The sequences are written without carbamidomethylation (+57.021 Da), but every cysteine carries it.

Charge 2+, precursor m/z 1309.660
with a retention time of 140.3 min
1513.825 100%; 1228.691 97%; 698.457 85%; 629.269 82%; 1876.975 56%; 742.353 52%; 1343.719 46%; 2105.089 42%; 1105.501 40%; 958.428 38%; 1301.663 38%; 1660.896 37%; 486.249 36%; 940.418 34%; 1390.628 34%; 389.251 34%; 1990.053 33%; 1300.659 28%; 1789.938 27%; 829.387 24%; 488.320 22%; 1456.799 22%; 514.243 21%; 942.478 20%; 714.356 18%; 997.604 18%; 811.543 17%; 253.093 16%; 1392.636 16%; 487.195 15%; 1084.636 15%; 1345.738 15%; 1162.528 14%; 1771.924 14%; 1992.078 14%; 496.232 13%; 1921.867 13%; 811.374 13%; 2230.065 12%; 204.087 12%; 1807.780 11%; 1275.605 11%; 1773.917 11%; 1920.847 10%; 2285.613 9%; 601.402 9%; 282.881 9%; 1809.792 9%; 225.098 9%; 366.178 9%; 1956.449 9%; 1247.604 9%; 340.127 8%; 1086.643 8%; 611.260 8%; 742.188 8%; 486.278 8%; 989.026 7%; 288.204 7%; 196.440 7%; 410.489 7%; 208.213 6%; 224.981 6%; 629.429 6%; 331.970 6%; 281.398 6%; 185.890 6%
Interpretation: AAFSHDLSEFGLDGSSGELPLVTIR [confident, 99%]
PTMs: none | Formula: C116H180N30O39 | Calculated mass: 2617.3024 Da | Matched intensity: 82% | Backbone bonds with an ion: 17 of 24 | Protein match: Protein disulfide-isomerase (PDIA3, A0A671XUZ4) | Measured neutral mass: 2617.305 Da | Residues whose order the peaks leave open: A1-H5, G14-S15, G17-E18, I24-R25
Assigned peaks: 288.204 y2+, 389.251 y3+, 488.320 y4+, 601.402 y5+, 698.457 y6+, 811.543 y7+, 997.604 y9+, 1084.636 y10+, 1228.691 y12+, 1343.719 y13+, 1456.799 y14+, 1513.825 y15+, 1660.896 y16+, 1789.938 y17+, 1876.975 y18+, 1990.053 y19+, 2105.089 y20+, 514.243 b5+, 629.269 b6+, 742.353 b7+, 829.387 b8+, 958.428 b9+, 1105.501 b10+, 1162.528 b11+, 1275.605 b12+, 1390.628 b13+, 1807.780 b18+, 1920.847 b19+, 2230.065 b22+, 1771.924 y17-H2O+, 496.232 b5-H2O+, 611.260 b6-H2O+, 940.418 b9-H2O+, 486.249 a5+, 714.356 a7+, 1247.604 a12+, 1300.659 parent-H2O++, 225.098 SH internal, 253.093 HD internal, 340.127 SHD internal, 366.178 HDL internal, 487.195 FSHD internal

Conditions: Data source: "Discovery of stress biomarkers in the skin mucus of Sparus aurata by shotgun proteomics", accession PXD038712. The sample was obtained from Sparus aurata. Conditions of this sample: material: skin mucus; treatment: hypoxia. The proteins were cleaved with trypsin. Measured on Q Exactive.